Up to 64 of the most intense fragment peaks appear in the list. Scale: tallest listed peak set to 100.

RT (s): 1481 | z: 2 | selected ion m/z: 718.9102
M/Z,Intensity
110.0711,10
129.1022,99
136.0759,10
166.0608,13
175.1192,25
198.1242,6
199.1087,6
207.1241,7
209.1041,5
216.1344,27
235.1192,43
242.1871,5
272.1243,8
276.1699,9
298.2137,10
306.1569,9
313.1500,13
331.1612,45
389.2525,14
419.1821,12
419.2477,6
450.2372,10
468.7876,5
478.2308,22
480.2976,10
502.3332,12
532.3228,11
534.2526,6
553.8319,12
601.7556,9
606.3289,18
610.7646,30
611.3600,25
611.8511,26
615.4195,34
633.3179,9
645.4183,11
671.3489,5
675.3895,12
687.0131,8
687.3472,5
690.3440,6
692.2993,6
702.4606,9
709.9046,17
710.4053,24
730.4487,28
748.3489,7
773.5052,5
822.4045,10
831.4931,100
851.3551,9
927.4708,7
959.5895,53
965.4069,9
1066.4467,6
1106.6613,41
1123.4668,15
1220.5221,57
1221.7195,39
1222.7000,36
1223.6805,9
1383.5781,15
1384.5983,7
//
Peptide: SKDFKTDILTIR
Assignment confidence: confident
Competing matches: none found
Molecular formula: C64H109N17O20
Calculated monoisotopic mass: 1435.8035 Da
Precursor mass error: +1.6 ppm
Observed mass: 1435.806 Da
Interpreted peaks: 175.12 y1 | 198.12 b2-H2O | 199.11 b2-NH3 | 216.13 b2 | 276.17 internal FK | 313.15 b3-H2O | 331.16 b3 | 389.25 y3 | 450.24 a4 | 478.23 b4 | 480.30 y8(2+) | 502.33 y4 | 553.83 y9(2+) | 606.33 b5 | 615.42 y5 | 675.39 y11(2+) | 690.34 b6-NH3 | 709.90 prec-H2O(2+) | 710.41 prec-H2O(2+)+i | 730.45 y6 | 822.40 b7 | 831.49 y7 | 959.59 y8 | 1106.66 y9

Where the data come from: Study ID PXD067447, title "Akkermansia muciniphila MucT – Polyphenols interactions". This one is from Akkermansia muciniphila ATCC BAA-835. The sample: strain: MucT (ATCC BAA-835); material: cells; medium: basal medium; treatment: vehicle control; time: 21 h. Protein digestion was performed with trypsin. Instrument: Orbitrap Exploris 480; fragmentation: HCD.